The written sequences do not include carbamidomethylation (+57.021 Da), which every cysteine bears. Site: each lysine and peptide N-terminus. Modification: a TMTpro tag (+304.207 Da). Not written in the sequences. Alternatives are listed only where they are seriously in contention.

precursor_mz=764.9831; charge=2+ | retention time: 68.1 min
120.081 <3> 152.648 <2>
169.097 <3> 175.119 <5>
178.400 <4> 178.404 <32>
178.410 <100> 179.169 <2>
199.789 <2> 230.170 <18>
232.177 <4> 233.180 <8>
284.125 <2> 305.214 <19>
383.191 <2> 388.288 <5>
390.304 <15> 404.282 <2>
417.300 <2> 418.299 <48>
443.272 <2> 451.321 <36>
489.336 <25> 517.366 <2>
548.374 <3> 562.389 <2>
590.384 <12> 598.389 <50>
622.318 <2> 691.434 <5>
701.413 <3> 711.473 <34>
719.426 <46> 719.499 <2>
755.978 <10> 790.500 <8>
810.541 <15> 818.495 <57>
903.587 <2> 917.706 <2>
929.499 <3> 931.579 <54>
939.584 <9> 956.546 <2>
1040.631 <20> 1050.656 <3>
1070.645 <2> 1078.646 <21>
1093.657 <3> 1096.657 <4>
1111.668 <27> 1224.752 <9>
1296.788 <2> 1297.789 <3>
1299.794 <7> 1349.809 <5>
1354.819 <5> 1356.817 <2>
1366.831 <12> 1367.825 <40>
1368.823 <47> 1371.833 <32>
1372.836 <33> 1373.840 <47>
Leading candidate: LATEVIFK (confidence 0.95)
Mods: only the fixed ones; Chemical formula: C60[13C]14H123N11[15N]4O18; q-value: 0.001; Precursor neutral mass: 1527.952 Da; Order taken from the database: none
Explained peaks: 120.081 imm F | 305.214 intact tag | 390.304 a1 | 418.299 b1 | 451.321 y1 | 489.336 b2 | 562.389 a3 | 590.384 b3 | 598.389 y2 | 691.434 a4 | 701.413 b4-18 | 711.473 y3 | 719.426 b4 | 755.978 prec-18(2+) | 790.500 a5 | 810.541 y4 | 818.495 b5 | 903.587 a6 | 931.579 b6 | 939.584 y5 | 1040.631 y6 | 1050.656 a7 | 1078.646 b7 | 1093.657 y7-18 | 1111.668 y7

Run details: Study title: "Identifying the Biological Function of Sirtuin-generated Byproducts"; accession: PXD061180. This one is from Homo sapiens. Sample conditions: strain: HCT116; material: cell lysate; extract: soluble fraction after 48-58 °C heat gradient; multiplexed treatments: water control, O-acetyl-ADP-ribose, ADP-ribose, nicotinamide, NAD, AMP (1 mM each). The sample was digested using trypsin. The measurements used Orbitrap Fusion Lumos as the mass spectrometer and HCD for fragmentation.